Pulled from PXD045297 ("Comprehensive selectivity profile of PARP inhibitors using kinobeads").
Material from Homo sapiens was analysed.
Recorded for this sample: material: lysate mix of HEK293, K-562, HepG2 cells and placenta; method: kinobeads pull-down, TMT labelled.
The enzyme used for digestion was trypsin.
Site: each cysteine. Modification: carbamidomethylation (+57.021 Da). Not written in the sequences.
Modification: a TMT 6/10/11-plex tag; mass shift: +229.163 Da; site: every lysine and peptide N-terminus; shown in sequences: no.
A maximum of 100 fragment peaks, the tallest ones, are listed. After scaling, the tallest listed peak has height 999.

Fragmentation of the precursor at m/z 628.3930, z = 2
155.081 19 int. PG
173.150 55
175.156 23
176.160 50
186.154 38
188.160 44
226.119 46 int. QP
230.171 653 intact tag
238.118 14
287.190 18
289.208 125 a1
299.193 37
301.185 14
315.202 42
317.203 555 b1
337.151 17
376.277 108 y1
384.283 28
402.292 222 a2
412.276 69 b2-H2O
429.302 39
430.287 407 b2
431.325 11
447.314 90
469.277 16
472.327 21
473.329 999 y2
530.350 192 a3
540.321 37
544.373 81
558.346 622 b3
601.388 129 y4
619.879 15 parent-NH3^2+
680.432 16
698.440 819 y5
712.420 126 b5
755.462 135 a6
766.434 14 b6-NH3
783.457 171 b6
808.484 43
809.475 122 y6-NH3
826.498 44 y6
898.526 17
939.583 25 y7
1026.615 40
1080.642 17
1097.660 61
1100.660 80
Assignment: SIQPGAPK, high
Formula: C51[13C]8H100N12[15N]2O15; Explained intensity: 86%; Source protein: Serine/threonine-protein kinase PAK 4 (PAK4, O96013); Location: 61-68; Taxon: Homo sapiens; Neutral mass: 1254.771 Da; Cleavage: one end was not made by the enzyme; Stretches of unproven order: none